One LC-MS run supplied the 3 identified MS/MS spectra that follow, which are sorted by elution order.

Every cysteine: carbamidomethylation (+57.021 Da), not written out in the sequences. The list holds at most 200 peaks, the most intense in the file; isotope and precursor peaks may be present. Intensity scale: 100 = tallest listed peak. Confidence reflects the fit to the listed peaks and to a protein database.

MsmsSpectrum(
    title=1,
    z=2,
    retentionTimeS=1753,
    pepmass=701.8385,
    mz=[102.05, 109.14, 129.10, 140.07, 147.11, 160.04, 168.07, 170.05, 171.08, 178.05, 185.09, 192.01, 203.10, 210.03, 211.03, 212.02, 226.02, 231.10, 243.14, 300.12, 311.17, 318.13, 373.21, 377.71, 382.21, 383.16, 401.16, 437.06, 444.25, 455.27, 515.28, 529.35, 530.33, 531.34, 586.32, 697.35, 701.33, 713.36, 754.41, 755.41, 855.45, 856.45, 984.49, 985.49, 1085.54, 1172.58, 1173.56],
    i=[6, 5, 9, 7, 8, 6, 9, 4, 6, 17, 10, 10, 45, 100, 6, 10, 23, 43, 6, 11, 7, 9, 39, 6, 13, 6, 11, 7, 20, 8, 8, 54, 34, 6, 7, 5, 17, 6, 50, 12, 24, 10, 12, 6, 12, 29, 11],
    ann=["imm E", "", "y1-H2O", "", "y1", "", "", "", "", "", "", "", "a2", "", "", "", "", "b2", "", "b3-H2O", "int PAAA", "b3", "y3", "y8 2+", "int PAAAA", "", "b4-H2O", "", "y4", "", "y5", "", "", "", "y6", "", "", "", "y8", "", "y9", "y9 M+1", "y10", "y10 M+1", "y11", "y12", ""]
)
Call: TESTETPAAAAPEK
ID confidence: almost certain
Next best: none found

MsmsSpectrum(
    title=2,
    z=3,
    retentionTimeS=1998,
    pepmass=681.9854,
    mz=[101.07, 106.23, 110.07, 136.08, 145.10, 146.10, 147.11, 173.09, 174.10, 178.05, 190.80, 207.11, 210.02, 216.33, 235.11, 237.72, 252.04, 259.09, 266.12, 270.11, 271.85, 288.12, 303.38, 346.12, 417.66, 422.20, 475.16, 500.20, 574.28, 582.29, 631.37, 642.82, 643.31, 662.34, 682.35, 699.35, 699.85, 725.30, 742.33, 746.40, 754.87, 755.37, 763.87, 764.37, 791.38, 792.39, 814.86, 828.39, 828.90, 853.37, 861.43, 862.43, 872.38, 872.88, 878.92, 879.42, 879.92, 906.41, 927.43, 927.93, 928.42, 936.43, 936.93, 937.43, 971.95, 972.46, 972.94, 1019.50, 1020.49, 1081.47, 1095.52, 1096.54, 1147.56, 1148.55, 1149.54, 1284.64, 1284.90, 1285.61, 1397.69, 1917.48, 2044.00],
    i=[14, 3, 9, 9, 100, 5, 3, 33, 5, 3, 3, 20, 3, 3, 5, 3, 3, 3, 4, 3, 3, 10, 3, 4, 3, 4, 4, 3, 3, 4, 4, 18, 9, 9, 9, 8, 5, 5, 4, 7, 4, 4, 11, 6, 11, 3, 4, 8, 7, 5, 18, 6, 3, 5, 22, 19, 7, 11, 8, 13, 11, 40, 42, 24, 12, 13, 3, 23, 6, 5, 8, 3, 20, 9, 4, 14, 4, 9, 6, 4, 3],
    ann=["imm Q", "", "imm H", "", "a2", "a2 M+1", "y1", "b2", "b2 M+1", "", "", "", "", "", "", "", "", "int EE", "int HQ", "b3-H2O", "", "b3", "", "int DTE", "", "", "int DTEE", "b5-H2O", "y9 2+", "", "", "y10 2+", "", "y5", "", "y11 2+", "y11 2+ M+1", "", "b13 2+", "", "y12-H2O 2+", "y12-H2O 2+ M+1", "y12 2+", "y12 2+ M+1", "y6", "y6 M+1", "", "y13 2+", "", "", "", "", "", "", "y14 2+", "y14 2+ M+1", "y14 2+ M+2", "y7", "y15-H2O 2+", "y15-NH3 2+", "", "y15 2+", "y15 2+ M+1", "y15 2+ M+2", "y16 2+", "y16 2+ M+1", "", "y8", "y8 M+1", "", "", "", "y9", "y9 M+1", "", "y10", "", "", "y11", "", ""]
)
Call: TADTEELHQLDETREEK
ID confidence: almost certain
Next best: none found

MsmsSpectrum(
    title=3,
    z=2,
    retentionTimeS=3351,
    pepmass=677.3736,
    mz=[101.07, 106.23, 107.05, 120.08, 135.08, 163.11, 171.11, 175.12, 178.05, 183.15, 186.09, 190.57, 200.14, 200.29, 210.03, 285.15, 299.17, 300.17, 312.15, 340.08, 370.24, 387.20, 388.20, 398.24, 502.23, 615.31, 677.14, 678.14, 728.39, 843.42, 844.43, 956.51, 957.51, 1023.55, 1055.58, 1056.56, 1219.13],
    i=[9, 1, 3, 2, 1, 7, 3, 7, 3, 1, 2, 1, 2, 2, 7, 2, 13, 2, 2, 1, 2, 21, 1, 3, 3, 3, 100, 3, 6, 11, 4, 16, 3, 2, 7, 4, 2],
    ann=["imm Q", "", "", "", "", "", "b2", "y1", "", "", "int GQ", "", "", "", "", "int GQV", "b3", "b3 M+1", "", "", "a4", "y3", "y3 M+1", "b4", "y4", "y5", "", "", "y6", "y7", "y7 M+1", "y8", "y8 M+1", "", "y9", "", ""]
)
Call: LGQVIDLIDPDR
ID confidence: almost certain
Next best: none found

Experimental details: The digestion used trypsin. Fragmentation was carried out by HCD, with Q Exactive as the instrument.